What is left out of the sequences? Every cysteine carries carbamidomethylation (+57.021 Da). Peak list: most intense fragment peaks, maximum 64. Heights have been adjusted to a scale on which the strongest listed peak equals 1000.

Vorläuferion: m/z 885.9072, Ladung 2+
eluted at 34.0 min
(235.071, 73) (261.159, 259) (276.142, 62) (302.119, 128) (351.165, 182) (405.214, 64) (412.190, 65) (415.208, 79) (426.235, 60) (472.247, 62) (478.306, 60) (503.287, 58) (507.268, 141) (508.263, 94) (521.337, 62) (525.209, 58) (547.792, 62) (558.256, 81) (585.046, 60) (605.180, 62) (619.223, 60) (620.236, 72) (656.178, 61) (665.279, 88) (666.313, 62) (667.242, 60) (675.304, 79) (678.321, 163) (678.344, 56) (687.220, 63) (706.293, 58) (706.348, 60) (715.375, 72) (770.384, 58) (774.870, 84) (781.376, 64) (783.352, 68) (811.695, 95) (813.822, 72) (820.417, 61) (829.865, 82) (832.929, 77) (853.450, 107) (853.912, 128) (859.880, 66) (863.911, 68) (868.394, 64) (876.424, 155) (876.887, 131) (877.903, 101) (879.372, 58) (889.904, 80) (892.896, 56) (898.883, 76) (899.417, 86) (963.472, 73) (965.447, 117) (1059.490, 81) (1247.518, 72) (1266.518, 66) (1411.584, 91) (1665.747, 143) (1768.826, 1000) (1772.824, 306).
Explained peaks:
261.159 b2
507.268 b4
678.321 y6
706.293 y13(2+)
876.887 prec-H2O(2+)
963.472 y9
1247.518 y12-NH3
1411.584 y13
Top candidate: IFVM(+15.99)DGEADVVAM(+15.99)DAR (highly likely)
Chemical formula: C74H119N19O27S2
Precursor error: +1.9 ppm
Intensity explained: 15%
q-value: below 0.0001
From protein: Beta-barrel assembly machine (BAM) protein BamB (bamB, A0A0H3C8T6)
Position in protein: 131-146
Species: Caulobacter vibrioides
Neutral mass: 1769.800 Da
Order taken from the database: I1-F2, D5-E7, A8-V10, V11-R16

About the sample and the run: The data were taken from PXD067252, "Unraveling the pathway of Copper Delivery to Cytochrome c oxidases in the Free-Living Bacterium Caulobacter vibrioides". Species sampled: Caulobacter vibrioides NA1000. Proteins were proteolysed with trypsin. MS/MS acquired on timsTOF Pro.